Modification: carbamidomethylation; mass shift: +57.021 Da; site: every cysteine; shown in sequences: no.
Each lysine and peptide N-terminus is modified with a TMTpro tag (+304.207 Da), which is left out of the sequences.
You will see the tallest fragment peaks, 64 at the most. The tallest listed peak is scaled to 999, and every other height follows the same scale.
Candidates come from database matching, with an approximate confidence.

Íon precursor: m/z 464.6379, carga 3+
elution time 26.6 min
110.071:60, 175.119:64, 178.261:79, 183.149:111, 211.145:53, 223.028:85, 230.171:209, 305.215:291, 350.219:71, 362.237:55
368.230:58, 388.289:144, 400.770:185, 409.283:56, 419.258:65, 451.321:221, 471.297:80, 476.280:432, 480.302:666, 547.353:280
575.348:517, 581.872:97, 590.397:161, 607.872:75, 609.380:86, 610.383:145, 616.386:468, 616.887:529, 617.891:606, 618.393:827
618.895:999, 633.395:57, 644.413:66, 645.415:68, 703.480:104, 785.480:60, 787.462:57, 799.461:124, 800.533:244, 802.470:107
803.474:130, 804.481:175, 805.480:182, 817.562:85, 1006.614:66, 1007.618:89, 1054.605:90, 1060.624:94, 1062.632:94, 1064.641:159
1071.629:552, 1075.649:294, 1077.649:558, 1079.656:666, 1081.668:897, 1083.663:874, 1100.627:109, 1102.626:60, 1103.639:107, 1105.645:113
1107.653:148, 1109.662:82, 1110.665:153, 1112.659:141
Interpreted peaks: 451.321 = y1 +K, 817.562 = y4 +PLR, 409.283 = y4^2, 362.237 = b1 +G, 419.258 = b2 +G, 476.280 = b3 +G, 575.348 = b4 +V, 785.480 = b6 +PL, 471.297 = b7^2 +R, 590.397 = y2-17, 703.480 = y3-17, 800.533 = y4-17, 400.770 = y4-17^2, 547.353 = a4, 305.215 = intact tag
Sequences that fit:
  GGGVPLRK | 99%
PTMs: only the fixed ones | Calculated mass: 1390.8906 Da | Mass error: +0.9 ppm | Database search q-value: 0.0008 | Residues the ladder does not order: P5-L6

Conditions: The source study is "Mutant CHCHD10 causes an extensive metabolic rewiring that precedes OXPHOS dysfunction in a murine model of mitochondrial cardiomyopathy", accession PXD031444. Taxonomy: Mus musculus. Experimental condition: material: heart. Digest: trypsin. Data were collected with HCD fragmentation on Orbitrap Fusion Lumos.